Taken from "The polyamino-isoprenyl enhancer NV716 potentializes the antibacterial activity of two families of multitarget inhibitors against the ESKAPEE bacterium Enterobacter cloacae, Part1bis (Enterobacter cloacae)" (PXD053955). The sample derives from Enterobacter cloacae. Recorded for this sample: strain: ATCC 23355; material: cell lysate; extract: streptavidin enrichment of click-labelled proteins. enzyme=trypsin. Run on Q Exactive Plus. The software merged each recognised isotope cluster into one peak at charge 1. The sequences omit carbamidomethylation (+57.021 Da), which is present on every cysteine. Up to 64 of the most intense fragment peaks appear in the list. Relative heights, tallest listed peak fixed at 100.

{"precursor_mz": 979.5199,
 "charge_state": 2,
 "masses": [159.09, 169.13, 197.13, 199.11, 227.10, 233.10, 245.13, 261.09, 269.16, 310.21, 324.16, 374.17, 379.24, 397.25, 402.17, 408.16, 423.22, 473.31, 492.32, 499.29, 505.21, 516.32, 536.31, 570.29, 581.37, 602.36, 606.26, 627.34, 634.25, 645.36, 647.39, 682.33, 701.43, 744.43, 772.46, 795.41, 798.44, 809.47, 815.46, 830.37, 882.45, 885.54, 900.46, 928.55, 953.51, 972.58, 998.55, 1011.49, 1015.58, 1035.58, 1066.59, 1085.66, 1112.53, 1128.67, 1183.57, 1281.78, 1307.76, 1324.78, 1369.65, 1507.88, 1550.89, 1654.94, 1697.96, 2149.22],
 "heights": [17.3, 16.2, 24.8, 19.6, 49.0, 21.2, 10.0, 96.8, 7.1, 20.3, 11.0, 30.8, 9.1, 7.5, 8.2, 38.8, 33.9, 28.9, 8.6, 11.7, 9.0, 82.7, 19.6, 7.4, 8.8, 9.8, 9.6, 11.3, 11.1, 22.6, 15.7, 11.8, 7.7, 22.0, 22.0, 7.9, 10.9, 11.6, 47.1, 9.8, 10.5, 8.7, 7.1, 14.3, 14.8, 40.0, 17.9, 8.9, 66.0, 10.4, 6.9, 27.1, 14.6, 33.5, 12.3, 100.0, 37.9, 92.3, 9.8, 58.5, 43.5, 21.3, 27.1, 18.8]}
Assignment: MEFPEPVISIAVEPK[Carbamyl]TK
Est. probability: 85%
Alternatives: none of these, probability 15%
Molecular formula: C89H144N20O27S
Monoisotopic mass: 1957.0231 Da
Precursor error: +1.1 ppm
Backbone bonds with an ion: 11 of 16
Observed mass: 1957.025 Da
Peak labels: {"int(PV-CO)": 169.13, "int(PV)": 197.13, "int(PE-CO)": 199.11, "int(PE)": 227.10, "a2": 233.10, "int(FP)": 245.13, "b2": 261.09, "int(PK[Carbamyl])": 269.16, "int(PVI)": 310.21, "int(PEP)": 324.16, "int(EFP)": 374.17, "int(PVIS)": 397.25, "b3": 408.16, "int(PEPV)": 423.22, "y4-NH3": 499.29, "b4": 505.21, "y4": 516.32, "int(PEPVI)": 536.31, "int(PVISIA)": 581.37, "a5": 606.26, "y5-H2O": 627.34, "b5": 634.25, "y5": 645.36, "y6": 744.43, "y7-NH3": 798.44, "y7": 815.46, "b7": 830.37, "y8": 928.55, "y9-NH3": 998.55, "y9": 1015.58, "y10": 1128.67, "y12-NH3": 1307.76, "y12": 1324.78, "y14": 1550.89, "y15": 1697.96}